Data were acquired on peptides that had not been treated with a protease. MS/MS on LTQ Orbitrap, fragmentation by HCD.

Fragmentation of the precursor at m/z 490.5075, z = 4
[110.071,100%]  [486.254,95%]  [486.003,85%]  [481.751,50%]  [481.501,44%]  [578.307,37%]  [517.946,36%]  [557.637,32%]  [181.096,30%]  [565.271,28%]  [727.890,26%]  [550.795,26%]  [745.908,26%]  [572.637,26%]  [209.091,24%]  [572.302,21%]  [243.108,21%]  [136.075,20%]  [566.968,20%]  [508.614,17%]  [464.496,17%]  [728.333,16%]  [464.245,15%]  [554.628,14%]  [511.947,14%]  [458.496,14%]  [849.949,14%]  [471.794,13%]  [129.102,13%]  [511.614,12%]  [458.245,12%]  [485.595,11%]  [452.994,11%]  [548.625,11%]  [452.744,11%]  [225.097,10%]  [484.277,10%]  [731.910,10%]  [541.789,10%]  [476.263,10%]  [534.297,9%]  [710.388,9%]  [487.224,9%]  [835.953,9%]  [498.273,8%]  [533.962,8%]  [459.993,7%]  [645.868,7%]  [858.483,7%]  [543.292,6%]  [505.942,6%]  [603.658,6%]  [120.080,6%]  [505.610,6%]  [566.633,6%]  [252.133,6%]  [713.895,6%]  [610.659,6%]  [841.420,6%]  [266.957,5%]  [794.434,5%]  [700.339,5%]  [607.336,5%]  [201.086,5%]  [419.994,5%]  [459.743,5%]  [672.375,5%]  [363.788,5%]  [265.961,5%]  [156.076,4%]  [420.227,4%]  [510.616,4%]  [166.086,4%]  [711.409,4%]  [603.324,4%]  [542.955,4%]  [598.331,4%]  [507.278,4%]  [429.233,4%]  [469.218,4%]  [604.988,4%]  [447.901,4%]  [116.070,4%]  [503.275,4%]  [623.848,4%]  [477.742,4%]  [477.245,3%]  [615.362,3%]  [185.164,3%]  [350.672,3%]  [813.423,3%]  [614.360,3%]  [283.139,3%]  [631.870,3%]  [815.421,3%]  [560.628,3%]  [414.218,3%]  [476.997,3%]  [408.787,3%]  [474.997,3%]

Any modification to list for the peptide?
No modification to report.

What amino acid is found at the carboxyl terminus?
S (serine).

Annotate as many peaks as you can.
243.11 y2 +HS | 487.22 y4 +PF | 429.23 y7^2 +RTL | 550.80 y9^2 +KD | 607.34 y10^2 +I | 511.61 y12^3 +RY | 554.63 y13^3 +E | 578.31 y14^3 +A | 610.66 y15^3 +P | 458.25 y15^4 | 225.10 y2-H2O | 469.22 y4-H2O | 477.74 y8-H2O^2 | 541.79 y9-H2O^2 | 598.33 y10-H2O^2 | 209.09 b2-H2O | 565.27 b5-H2O | 283.14 b5-H2O^2 | 728.33 b6-H2O | 841.42 b7-H2O | 727.89 b12-H2O^2 | 849.95 b14-H2O^2 | 486.00 precursor-H2O^4 | 486.25 precursor-NH3^4 | 201.09 int(AE) | 110.07 imm. H | 120.08 imm. F | 136.08 imm. Y | 458.50 y15^4 iso1 | 511.95 y12^3 iso1

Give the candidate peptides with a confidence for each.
{"EPAERYIKDRTLPFHS": "high, 99%"}